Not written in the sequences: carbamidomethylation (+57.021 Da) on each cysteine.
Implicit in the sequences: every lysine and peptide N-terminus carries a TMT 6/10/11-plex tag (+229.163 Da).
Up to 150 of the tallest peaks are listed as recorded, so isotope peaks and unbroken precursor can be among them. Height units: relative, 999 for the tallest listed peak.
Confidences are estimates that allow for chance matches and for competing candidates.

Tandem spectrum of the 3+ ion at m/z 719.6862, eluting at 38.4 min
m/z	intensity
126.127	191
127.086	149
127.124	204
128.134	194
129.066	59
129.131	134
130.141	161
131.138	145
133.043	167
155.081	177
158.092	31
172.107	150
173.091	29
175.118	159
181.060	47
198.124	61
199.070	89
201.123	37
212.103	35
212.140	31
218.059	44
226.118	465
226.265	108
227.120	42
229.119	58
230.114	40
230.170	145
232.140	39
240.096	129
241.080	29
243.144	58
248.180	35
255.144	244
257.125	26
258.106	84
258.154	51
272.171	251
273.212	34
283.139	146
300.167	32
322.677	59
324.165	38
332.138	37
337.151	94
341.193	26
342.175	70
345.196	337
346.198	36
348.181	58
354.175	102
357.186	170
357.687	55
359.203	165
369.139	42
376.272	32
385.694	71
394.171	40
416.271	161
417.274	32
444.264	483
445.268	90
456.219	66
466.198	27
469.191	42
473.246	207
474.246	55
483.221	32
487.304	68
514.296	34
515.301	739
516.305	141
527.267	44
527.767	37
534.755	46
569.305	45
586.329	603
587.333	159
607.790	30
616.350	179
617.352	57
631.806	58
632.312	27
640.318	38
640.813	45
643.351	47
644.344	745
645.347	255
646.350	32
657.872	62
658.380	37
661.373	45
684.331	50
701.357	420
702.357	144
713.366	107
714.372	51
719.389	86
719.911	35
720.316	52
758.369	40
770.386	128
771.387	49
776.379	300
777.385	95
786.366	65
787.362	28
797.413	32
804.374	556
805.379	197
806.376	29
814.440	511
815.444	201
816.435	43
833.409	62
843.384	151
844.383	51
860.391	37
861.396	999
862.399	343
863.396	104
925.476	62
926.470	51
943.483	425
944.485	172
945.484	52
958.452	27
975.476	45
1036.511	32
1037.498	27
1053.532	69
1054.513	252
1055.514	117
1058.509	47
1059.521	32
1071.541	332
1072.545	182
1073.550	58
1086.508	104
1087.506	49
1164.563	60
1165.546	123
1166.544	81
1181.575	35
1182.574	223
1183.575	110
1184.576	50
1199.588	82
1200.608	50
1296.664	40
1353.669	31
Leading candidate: DVAECGPQQELDLNSPR (0.99)
Calculated monoisotopic mass: 2156.0371 Da | Precursor error: -0.1 ppm | Taxon: Homo sapiens | Residues the ladder does not order: none
Fragment assignments:
m/z 126.127: reporter
m/z 127.086: internal GP-CO
m/z 127.124: reporter
m/z 128.134: reporter
m/z 129.131: reporter
m/z 130.141: reporter
m/z 131.138: reporter
m/z 133.043: imm C(cam)
m/z 155.081: internal GP
m/z 158.092: y1-NH3
m/z 175.118: y1
m/z 198.124: internal PQ-CO
m/z 201.123: internal LD-CO
m/z 218.059: internal CG
m/z 226.118: internal PQ
m/z 227.120: internal PQ isotope
m/z 229.119: internal LD
m/z 230.114: internal QE-CO
m/z 230.170: whole tag
m/z 240.096: internal QE-H2O
m/z 255.144: y2-NH3
m/z 257.125: internal QQ
m/z 258.106: internal QE
m/z 272.171: y2
m/z 283.139: internal GPQ
m/z 341.193: y3-H2O
m/z 342.175: y3-NH3
m/z 345.196: b1
m/z 346.198: b1 isotope
m/z 354.175: internal PQQ
m/z 359.203: y3
m/z 416.271: a2
m/z 417.274: a2 isotope
m/z 444.264: b2
m/z 445.268: b2 isotope
m/z 456.219: y4-NH3
m/z 473.246: y4
m/z 474.246: y4 isotope
m/z 483.221: internal PQQE
m/z 487.304: a3
m/z 515.301: b3
m/z 516.305: b3 isotope
m/z 527.267: y9-H2O 2+
m/z 527.767: y9-H2O 2+ isotope
m/z 569.305: y5-NH3
m/z 586.329: y5
m/z 587.333: y5 isotope
m/z 616.350: a4
m/z 617.352: a4 isotope
m/z 640.318: y11-NH3 2+
m/z 644.344: b4
m/z 645.347: b4 isotope
m/z 646.350: b4 2nd isotope
m/z 684.331: y6-NH3
m/z 701.357: y6
m/z 702.357: y6 isotope
m/z 776.379: a5
m/z 777.385: a5 isotope
m/z 786.366: b5-H2O
m/z 797.413: y7-NH3
m/z 804.374: b5
m/z 805.379: b5 isotope
m/z 806.376: b5 2nd isotope
m/z 814.440: y7
m/z 815.444: y7 isotope
m/z 843.384: b6-H2O
m/z 844.383: b6-H2O isotope
m/z 861.396: b6
m/z 862.399: b6 isotope
m/z 863.396: b6 2nd isotope
m/z 925.476: y8-H2O
m/z 943.483: y8
m/z 944.485: y8 isotope
m/z 945.484: y8 2nd isotope
m/z 958.452: b7
m/z 1053.532: y9-H2O
m/z 1054.513: y9-NH3
m/z 1055.514: y9-NH3 isotope
m/z 1058.509: a8
m/z 1059.521: a8 isotope
m/z 1071.541: y9
m/z 1072.545: y9 isotope
m/z 1073.550: y9 2nd isotope
m/z 1086.508: b8
m/z 1087.506: b8 isotope
m/z 1182.574: y10-NH3
m/z 1183.575: y10-NH3 isotope
m/z 1184.576: y10-NH3 2nd isotope
m/z 1353.669: y12

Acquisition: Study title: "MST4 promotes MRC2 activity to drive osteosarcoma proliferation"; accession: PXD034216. organism=Homo sapiens. Sample details: strain: SaOS-2; material: osteosarcoma cells; tmt mix: MST4 overexpression and empty vector control, three replicates each. Enzyme: trypsin. The peptide ions were fragmented by HCD; the mass spectrometer was Orbitrap Fusion.